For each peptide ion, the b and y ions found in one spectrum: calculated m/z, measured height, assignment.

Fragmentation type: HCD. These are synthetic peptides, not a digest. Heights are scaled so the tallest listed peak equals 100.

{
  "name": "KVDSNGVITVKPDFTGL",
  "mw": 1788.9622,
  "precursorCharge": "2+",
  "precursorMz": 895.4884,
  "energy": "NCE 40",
  "mass_to_charge": [132.1019, 189.1234, 228.1707, 290.1711, 343.1976, 430.2296, 437.2395, 544.2725, 601.2940, 649.3192, 700.3624, 777.4141, 813.4465, 977.5302, 1013.5626],
  "abundance": [27, 22, 92, 33, 66, 22, 20, 27, 28, 100, 71, 80, 32, 13, 18],
  "assignment": ["y1", "y2", "b2", "y3", "b3", "b4", "y4", "b5", "b6", "y6", "b7", "y7", "b8", "y9", "b10"]
}

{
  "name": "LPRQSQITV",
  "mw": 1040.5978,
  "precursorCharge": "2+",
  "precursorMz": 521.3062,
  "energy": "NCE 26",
  "mass_to_charge": [118.0863, 211.1441, 219.1339, 332.2180, 355.7008, 367.2452, 412.2429, 460.2766, 462.7667, 464.7642, 495.3038, 582.3358, 710.3944, 823.4785, 831.4683, 924.5261, 928.5211],
  "abundance": [8, 1, 79, 4, 38, 3, 26, 1, 53, 5, 3, 4, 68, 100, 3, 11, 7],
  "assignment": ["y1", "b2", "y2", "y3", "b6^2+", "b3", "b7^2+", "y4", "b8^2+", "y8^2+", "b4", "b5", "b6", "b7", "y7", "b8", "y8"]
}

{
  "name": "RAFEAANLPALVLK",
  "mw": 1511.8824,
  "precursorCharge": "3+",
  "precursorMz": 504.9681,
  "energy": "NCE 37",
  "mass_to_charge": [147.1128, 252.6319, 260.1969, 288.1505, 320.7232, 323.6690, 359.2653, 375.2139, 437.2325, 472.3493, 504.2565, 543.3865, 575.2936, 640.4392, 646.3307, 753.5233, 760.3737, 867.5662, 873.4577],
  "abundance": [13, 2, 16, 2, 16, 2, 12, 8, 3, 10, 44, 14, 58, 71, 40, 4, 100, 3, 4],
  "assignment": ["y1", "b4^2+", "y2", "b5^2+", "y6^2+", "b6^2+", "y3", "b3", "b8^2+", "y4", "b4", "y5", "b5", "y6", "b6", "y7", "b7", "y8", "b8"]
}

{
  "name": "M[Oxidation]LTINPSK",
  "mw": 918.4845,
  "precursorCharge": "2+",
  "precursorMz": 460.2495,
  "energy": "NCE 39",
  "mass_to_charge": [147.1128, 234.1448, 261.1267, 330.1898, 331.1976, 362.1744, 445.2405, 558.3246, 659.3723, 772.4564],
  "abundance": [23, 31, 19, 1, 100, 4, 28, 8, 19, 4],
  "assignment": ["y1", "y2", "b2", "y6^2+", "y3", "b3", "y4", "y5", "y6", "y7"]
}

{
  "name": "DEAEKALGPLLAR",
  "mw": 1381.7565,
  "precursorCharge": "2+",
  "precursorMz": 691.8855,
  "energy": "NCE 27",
  "mass_to_charge": [175.1190, 245.0768, 246.1561, 316.1139, 359.2401, 370.2449, 445.1565, 469.8109, 534.3322, 569.3770, 569.8508, 573.2515, 626.3984, 634.3721, 644.2886, 739.4825, 757.3727, 810.5196, 814.3941, 938.6146, 1024.5310, 1067.6571, 1137.6150, 1138.6942, 1208.6521],
  "abundance": [12, 30, 9, 35, 4, 2, 32, 33, 16, 25, 44, 12, 100, 35, 44, 75, 33, 94, 8, 26, 2, 7, 2, 5, 2],
  "assignment": ["y1", "b2", "y2", "b3", "y3", "y7^2+", "b4", "y9^2+", "y10^2+", "y5", "y11^2+", "b5", "y6", "y12^2+", "b6", "y7", "b7", "y8", "b8", "y9", "b10", "y10", "b11", "y11", "b12"]
}

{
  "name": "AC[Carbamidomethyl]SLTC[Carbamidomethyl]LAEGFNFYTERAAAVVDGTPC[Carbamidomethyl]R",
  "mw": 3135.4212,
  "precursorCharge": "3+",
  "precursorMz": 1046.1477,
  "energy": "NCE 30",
  "mass_to_charge": [175.1190, 232.0750, 319.1071, 432.1911, 432.2024, 533.2388, 590.2715, 636.8275, 693.2695, 705.2985, 751.8726, 804.3669, 833.4043, 906.9385, 963.9600, 974.4724, 1037.4941, 1045.5095, 1066.0049, 1116.5466, 1130.5262, 1166.0448, 1167.0381, 1222.5868, 1302.5966, 1302.6022, 1353.1204, 1353.1260, 1409.6680, 1453.1840],
  "abundance": [12, 25, 22, 8, 8, 7, 100, 7, 4, 6, 9, 9, 6, 7, 11, 8, 11, 5, 63, 10, 48, 76, 72, 42, 52, 52, 34, 34, 10, 18],
  "assignment": ["y1", "b2", "b3", "b4", "y3", "b5", "y5", "y12^2+", "b6", "y6", "y14^2+", "y7", "y15^2+", "y16^2+", "y17^2+", "y9", "y18^2+", "y10", "y19^2+", "y11", "y20^2+", "y21^2+", "b21^2+", "y22^2+", "b24^2+", "y23^2+", "b25^2+", "y24^2+", "y25^2+", "y26^2+"]
}

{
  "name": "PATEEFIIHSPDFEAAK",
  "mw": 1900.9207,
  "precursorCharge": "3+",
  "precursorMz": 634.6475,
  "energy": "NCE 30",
  "mass_to_charge": [145.0972, 147.1128, 169.0972, 218.1499, 270.1448, 289.1870, 389.1925, 399.1874, 418.2296, 432.7085, 501.2380, 519.7664, 528.2300, 557.7800, 563.2824, 565.2980, 614.3220, 669.3223, 675.2985, 680.3250, 687.8563, 742.8564, 752.3776, 777.3777, 788.3825, 807.3777, 816.8989, 842.8963, 864.4098, 867.4227, 901.4666, 902.9412, 1001.4687, 1114.5527, 1227.6368, 1374.7052],
  "abundance": [2, 38, 98, 27, 25, 28, 6, 15, 6, 3, 59, 33, 22, 16, 28, 25, 14, 12, 47, 7, 21, 4, 22, 92, 41, 15, 22, 7, 94, 100, 20, 64, 69, 26, 7, 3],
  "assignment": ["y3^2+", "y1", "b2", "y2", "b3", "y3", "y7^2+", "b4", "y4", "y8^2+", "y9^2+", "b9^2+", "b5", "y10^2+", "b10^2+", "y5", "y11^2+", "b12^2+", "b6", "y6", "y12^2+", "b13^2+", "y13^2+", "y7", "b7", "b14^2+", "y14^2+", "b15^2+", "y8", "y15^2+", "b8", "y16^2+", "y9", "y10", "y11", "y12"]
}

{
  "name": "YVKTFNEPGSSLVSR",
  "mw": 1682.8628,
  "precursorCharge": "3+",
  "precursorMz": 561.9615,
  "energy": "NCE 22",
  "mass_to_charge": [175.1190, 262.1510, 263.1390, 281.1714, 324.6874, 361.2194, 377.2001, 391.2340, 401.7245, 441.7214, 466.2458, 474.3035, 490.2478, 492.2816, 518.7585, 523.2673, 561.3355, 605.7906, 639.3501, 647.3253, 648.3675, 705.3890, 711.3728, 711.8668, 753.3930, 760.9070, 802.4418, 882.4356, 931.4843, 1036.5098],
  "abundance": [1, 4, 11, 1, 1, 11, 2, 1, 100, 22, 2, 7, 5, 1, 2, 1, 14, 1, 2, 2, 9, 17, 26, 18, 6, 2, 41, 34, 1, 1],
  "assignment": ["y1", "y2", "b2", "y5^2+", "y6^2+", "y3", "b6^2+", "b3", "y8^2+", "b7^2+", "y9^2+", "y4", "b8^2+", "b4", "b9^2+", "y10^2+", "y5", "b11^2+", "b5", "y12^2+", "y6", "y7", "y13^2+", "b13^2+", "b6", "y14^2+", "y8", "b7", "y9", "b9"]
}

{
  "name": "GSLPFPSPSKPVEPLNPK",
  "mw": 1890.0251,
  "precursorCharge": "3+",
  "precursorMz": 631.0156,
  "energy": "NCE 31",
  "mass_to_charge": [145.0608, 147.1128, 244.1656, 258.1448, 355.1976, 358.2085, 447.2582, 502.2660, 511.3057, 568.3453, 603.3481, 646.8641, 695.3904, 697.3879, 768.9247, 783.4036, 817.4510, 893.5091, 1205.6888],
  "abundance": [2, 14, 31, 5, 3, 6, 9, 2, 4, 16, 39, 13, 100, 4, 19, 4, 37, 30, 6],
  "assignment": ["b2", "y1", "y2", "b3", "b4", "y3", "y8^2+", "b5", "y9^2+", "y5", "y11^2+", "y12^2+", "y13^2+", "y6", "y14^2+", "b8", "y15^2+", "y8", "y11"]
}

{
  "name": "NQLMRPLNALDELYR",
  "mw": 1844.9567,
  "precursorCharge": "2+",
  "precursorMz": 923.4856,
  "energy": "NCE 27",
  "mass_to_charge": [175.1190, 243.1088, 338.1823, 356.1928, 451.2664, 580.3090, 633.8348, 643.3344, 698.3561, 802.4349, 866.4642, 879.4570, 1151.6354, 1203.6368, 1266.6624, 1395.7050, 1671.8523],
  "abundance": [22, 12, 3, 11, 18, 100, 3, 20, 13, 3, 3, 8, 3, 26, 63, 12, 7],
  "assignment": ["y1", "b2", "y2", "b3", "y3", "y4", "b11^2+", "b5", "b12^2+", "y13^2+", "y14^2+", "y7", "b10", "y10", "b11", "b12", "b14"]
}

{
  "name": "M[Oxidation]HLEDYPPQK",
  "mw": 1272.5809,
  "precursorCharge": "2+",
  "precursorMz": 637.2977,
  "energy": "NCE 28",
  "mass_to_charge": [147.1128, 275.1714, 285.1016, 372.2242, 398.1856, 403.1629, 451.6893, 469.2769, 527.2283, 563.7800, 632.3402, 642.2552, 747.3672, 805.3185, 876.4098, 902.3713, 989.4938, 1126.5527, 1127.4827],
  "abundance": [18, 5, 78, 40, 41, 1, 10, 94, 14, 30, 97, 66, 20, 63, 66, 11, 100, 9, 10],
  "assignment": ["y1", "y2", "b2", "y3", "b3", "b6^2+", "b7^2+", "y4", "b4", "y9^2+", "y5", "b5", "y6", "b6", "y7", "b7", "y8", "y9", "b9"]
}

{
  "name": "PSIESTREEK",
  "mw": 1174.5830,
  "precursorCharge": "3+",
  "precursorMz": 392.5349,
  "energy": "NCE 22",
  "mass_to_charge": [147.1128, 185.0921, 276.1554, 298.1761, 375.1931, 386.2034, 405.1980, 427.2187, 439.7143, 450.7247, 496.2564, 514.2507, 515.2460, 539.7724, 561.2991, 662.3468, 749.3788, 878.4214],
  "abundance": [5, 8, 8, 1, 6, 2, 1, 3, 10, 16, 31, 1, 12, 100, 1, 1, 5, 8],
  "assignment": ["y1", "b2", "y2", "b3", "y6^2+", "b7^2+", "y3", "b4", "y7^2+", "b8^2+", "y8^2+", "b5", "b9^2+", "y9^2+", "y4", "y5", "y6", "y7"]
}

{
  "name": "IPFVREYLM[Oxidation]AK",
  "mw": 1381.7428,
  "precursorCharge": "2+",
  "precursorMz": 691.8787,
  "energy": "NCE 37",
  "mass_to_charge": [147.1128, 211.1441, 218.1499, 358.2125, 365.1853, 453.2476, 457.2809, 478.2694, 509.7896, 513.2761, 583.3074, 586.8102, 613.3820, 635.3367, 641.3327, 742.4246, 770.3753, 905.4880, 1018.5720, 1025.5448, 1165.6074, 1172.6133, 1236.6445, 1269.6660],
  "abundance": [100, 29, 95, 12, 27, 38, 4, 5, 3, 3, 4, 3, 10, 82, 4, 14, 5, 89, 44, 6, 9, 26, 3, 15],
  "assignment": ["y1", "b2", "y2", "b3", "y3", "b7^2+", "b4", "y4", "b8^2+", "y8^2+", "b9^2+", "y9^2+", "b5", "y10^2+", "y5", "b6", "y6", "b7", "b8", "y8", "b9", "y9", "b10", "y10"]
}

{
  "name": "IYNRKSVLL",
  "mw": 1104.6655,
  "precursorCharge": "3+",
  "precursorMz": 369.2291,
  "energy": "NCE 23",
  "mass_to_charge": [132.1019, 245.1860, 277.1547, 381.7165, 415.2664, 431.2507, 487.7927, 496.7980, 762.4257, 861.4941],
  "abundance": [42, 6, 5, 4, 13, 27, 20, 100, 2, 21],
  "assignment": ["y1", "y2", "b2", "b6^2+", "y7^2+", "b7^2+", "b8^2+", "y8^2+", "b6", "b7"]
}